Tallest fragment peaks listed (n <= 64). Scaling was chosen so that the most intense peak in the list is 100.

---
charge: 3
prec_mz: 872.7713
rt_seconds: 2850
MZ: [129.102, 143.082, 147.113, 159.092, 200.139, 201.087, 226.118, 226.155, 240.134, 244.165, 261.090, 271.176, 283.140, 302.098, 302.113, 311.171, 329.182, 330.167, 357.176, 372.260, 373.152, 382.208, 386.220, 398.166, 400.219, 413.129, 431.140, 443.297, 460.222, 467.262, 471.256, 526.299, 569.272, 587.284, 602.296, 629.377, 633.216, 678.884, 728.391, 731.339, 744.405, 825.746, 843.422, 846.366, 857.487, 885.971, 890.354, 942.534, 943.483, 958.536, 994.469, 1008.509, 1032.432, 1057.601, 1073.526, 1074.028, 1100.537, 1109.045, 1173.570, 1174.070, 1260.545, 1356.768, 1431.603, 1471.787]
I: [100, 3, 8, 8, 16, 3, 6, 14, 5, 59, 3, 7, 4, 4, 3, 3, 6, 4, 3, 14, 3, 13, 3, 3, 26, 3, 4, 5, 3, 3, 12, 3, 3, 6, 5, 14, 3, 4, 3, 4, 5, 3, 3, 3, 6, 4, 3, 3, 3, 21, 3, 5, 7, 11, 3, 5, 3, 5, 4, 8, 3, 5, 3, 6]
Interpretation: AAKEAMEDGEIDGNKVTLDWAKPK (prob. 0.99)
Modifications: none
Calculated monoisotopic mass: 2615.2901 Da
Source protein: Nucleolin (NCL, P19338)
Position in protein: 625-648
Observed mass: 2615.292 Da
Fragment assignments:
y1 147.11
y2 244.17
y3 372.26
y4 443.30
y5 629.38
y6 744.41
y7 857.49
y8 958.54
y9 1057.60
y12 1356.77
y12^2+ 678.88
y13 1471.79
y16^2+ 885.97
y17^2+ 943.48
y19^2+ 1073.53
y20^2+ 1109.05
y21^2+ 1173.57
b2 143.08
b3 271.18
b4 400.22
b5 471.26
b6 602.30
b7 731.34
b8 846.37
b10 1032.43
b12 1260.55
b14 1431.60
b19^2+ 994.47
y1-H2O 129.10
y2-H2O 226.16
y20-NH3^2+ 1100.54
b4-H2O 382.21
internal AK 200.14
internal EA 201.09
internal ME 261.09
internal EDG 302.10
internal DW 302.11
internal AKE-H2O 311.17
internal AKE 329.18
internal TLD 330.17
internal DWA 373.15
internal WAK 386.22
internal EDGE 431.14
internal KEAM 460.22
imm W 159.09
y19^2+ iso1 1074.03
y21^2+ iso1 1174.07

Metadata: Biological source: Homo sapiens. Sample conditions: clinical group: histologically normal; time: fetal; material: ovary; extract: basic reversed-phase peptide fractionation; method: basic reversed-phase fractionation, LTQ Orbitrap Elite; fraction: 06. Peptides were produced with trypsin as the protease. The peptide ions were fragmented by HCD.